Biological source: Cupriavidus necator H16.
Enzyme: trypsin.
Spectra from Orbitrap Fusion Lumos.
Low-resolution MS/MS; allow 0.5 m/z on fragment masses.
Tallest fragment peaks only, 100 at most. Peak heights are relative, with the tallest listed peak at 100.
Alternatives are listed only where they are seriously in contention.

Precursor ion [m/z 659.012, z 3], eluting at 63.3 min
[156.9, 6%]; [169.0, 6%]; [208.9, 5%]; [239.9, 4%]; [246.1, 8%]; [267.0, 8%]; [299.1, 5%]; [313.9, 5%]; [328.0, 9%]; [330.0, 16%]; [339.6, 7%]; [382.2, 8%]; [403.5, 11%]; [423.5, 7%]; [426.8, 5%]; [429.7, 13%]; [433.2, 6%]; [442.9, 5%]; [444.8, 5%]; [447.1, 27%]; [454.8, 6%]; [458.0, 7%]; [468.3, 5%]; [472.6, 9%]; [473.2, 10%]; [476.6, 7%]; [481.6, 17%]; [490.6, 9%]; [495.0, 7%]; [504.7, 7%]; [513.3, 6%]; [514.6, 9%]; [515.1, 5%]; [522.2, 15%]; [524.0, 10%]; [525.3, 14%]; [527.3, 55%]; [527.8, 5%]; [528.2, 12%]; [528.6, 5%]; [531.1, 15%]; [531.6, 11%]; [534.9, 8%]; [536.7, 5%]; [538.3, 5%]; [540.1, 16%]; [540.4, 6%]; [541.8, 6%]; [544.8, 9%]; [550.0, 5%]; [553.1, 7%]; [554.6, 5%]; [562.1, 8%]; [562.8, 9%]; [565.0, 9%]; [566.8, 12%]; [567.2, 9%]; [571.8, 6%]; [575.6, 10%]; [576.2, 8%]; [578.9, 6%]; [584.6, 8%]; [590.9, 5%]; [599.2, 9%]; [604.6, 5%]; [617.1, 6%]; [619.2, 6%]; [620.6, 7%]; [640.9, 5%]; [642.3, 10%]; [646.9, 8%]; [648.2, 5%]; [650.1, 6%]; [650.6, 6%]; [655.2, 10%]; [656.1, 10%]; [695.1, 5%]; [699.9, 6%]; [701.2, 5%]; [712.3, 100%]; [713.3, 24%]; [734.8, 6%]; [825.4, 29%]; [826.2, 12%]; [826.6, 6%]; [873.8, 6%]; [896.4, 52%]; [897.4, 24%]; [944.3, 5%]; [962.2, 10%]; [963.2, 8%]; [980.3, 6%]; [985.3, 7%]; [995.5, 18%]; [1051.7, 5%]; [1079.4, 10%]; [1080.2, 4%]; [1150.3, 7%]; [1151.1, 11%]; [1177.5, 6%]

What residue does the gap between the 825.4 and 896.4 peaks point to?
A gap of 71.0 fits alanine (A), residue mass 71.0.

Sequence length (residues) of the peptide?
19 residues long.

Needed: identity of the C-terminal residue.
Arginine, symbol R.

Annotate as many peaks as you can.
712.3 [y7], 527.3 [y5], 896.4 [y9], 825.4 [y8], 447.1 [b8++], 897.4 [y9 M+1], 995.5 [y10], 481.6 [b9-H2O++], 540.1 [b10++], 531.1 [b10-H2O++], 566.8 [b11-H2O++], 826.2 [y8 M+1], 403.5 [b7++], 575.6 [b11++], 655.2 [y6], 1079.4 [b10], 490.6 [b9++], 246.1 [y2], 382.2 [b3], 339.6 [b6++], 541.8 [y11++], 980.3 [b9], 1080.2 [b10 M+1]

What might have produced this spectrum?
* M[Oxidation]PHPAQQSSVAIGQPAIAR [0.99]

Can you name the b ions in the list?
b3, b6, b7, b8, b9, b10 and b11.

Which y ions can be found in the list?
y2, y5, y6, y7, y8, y9, y10 and y11.

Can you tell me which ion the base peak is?
The m/z 712.3 peak is y7, meaning the last 7 residues (GQPAIAR), charge 1+.